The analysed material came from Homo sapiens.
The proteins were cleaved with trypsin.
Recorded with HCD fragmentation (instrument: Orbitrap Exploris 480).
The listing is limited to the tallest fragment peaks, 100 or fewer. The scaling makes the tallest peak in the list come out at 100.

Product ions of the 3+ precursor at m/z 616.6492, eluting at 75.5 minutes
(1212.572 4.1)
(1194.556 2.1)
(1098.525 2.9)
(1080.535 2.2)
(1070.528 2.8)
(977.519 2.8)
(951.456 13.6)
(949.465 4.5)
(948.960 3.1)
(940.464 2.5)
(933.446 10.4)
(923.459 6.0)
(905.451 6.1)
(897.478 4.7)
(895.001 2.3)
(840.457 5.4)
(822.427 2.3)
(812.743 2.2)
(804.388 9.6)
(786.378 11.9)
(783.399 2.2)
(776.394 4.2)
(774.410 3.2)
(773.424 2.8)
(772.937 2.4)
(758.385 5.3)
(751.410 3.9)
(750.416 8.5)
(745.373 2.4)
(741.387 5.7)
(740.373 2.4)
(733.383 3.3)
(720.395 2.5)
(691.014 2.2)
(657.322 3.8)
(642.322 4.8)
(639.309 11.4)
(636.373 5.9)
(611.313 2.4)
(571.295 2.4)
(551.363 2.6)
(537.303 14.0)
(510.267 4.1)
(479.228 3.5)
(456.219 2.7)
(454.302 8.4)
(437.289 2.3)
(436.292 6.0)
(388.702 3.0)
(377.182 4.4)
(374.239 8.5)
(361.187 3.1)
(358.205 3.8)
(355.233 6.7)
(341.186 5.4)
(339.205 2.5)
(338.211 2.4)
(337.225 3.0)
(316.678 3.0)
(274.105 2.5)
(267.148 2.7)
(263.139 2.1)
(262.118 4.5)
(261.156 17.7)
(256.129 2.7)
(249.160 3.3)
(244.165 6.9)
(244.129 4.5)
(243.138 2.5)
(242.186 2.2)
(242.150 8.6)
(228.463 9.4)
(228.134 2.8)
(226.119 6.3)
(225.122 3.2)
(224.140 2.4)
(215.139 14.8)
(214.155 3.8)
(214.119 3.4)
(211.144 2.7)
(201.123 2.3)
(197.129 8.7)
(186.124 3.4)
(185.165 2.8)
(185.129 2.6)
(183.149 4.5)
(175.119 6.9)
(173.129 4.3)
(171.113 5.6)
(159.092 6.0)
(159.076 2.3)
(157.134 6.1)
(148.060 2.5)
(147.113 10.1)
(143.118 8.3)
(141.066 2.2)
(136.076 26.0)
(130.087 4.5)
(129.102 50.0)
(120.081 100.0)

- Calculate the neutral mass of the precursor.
  By the relation M = (m/z − 1.00728) × 3, M is 1846.926 Da.

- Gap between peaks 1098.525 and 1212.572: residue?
  The interval measures 114.047 and matches asparagine (N), residue mass 114.043.

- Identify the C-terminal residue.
  K = lysine.

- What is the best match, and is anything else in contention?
  ELEREFFFNVYINK (99%)

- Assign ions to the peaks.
  Imm-F: 120.081
y1-H2O: 129.102
Imm-Y: 136.076
y2: 261.156
a2: 215.139
y4: 537.303
b7: 951.456
b6-H2O: 786.378
b5-H2O: 639.309
b7-H2O: 933.446
y1: 147.113
b6: 804.388
y6: 750.416
y3: 374.239
a7: 923.459
y5: 636.373
y7: 897.478
y1-NH3: 130.087
internal FN: 262.118
y2-NH3: 244.129
internal NVY: 377.182
a6: 776.394
b4-H2O: 510.267
b9: 1212.572
b5: 657.322
internal NV: 214.119
internal NV-CO: 186.124
y6-NH3: 733.383
b2-H2O: 225.122
internal FNV: 361.187
b8: 1098.525
internal IN: 228.134
a8: 1070.528
b4-NH3++: 256.129
b2: 243.138
internal VY: 263.139
b9-H2O: 1194.556

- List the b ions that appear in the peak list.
  b2, b5, b6, b7, b8 and b9.

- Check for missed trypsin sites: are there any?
  The chain stayed uncut after R4, which makes 1.